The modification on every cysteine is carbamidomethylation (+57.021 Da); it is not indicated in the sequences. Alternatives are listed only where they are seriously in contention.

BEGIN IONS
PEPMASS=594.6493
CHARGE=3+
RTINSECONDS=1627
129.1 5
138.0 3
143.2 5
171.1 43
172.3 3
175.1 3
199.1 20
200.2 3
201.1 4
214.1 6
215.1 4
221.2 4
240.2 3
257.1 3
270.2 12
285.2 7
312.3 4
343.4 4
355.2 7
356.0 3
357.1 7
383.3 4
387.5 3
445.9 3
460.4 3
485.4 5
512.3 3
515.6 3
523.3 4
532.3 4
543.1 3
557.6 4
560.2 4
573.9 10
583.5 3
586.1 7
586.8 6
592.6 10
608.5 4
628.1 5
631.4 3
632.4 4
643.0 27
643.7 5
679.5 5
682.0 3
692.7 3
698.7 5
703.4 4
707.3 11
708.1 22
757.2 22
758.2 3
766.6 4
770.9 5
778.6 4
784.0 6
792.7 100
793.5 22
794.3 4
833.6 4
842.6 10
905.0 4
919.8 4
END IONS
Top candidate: VVAVETTYPHEPQRR
Confidence in the match: 98%
Not ruled out: -
Matched intensity: 47%
Measured neutral mass: 1780.926 Da
Assignments: a2 = 171.1, y1 = 175.1, b2 = 199.1, b3 = 270.2, y7++ = 460.4, y9++ = 592.6, y10++ = 643.0, y11++ = 707.3, y12++ = 757.2, y13++ = 792.7

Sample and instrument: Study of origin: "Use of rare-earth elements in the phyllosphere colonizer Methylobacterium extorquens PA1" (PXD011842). The sample originates from Methylorubrum extorquens PA1. Experimental condition: strain: PA1; material: bacterial cells. Proteolysis was carried out with trypsin. Fragmentation was carried out by HCD, with Orbitrap Fusion as the instrument. Fragments were measured at unit resolution, so match them within 0.5 m/z.